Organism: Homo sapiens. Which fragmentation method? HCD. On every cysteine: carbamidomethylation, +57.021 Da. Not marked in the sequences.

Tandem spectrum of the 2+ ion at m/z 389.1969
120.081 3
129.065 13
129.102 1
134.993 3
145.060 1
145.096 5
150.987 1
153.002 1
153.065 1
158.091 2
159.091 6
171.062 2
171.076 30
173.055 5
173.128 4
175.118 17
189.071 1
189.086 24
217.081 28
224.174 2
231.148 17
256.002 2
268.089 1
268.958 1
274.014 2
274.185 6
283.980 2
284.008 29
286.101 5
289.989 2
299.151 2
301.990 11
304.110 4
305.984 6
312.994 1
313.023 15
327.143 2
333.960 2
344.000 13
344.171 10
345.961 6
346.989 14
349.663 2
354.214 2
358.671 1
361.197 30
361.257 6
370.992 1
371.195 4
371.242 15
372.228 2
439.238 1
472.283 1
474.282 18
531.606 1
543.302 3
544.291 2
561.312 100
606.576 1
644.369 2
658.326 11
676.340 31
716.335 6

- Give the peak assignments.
  175.12: y1 +R; 361.20: y2 +W; 474.28: y3 +L; 561.31: y4 +S; 676.34: y5 +D; 217.08: b2 +TD; 304.11: b3 +S; 158.09: y1-NH3; 344.17: y2-NH3; 543.30: y4-H2O; 544.29: y4-NH3; 658.33: y5-H2O; 286.10: b3-H2O; 189.09: a2; 159.09: Imm-W

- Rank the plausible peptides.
  TDSLWR (very high, 99%)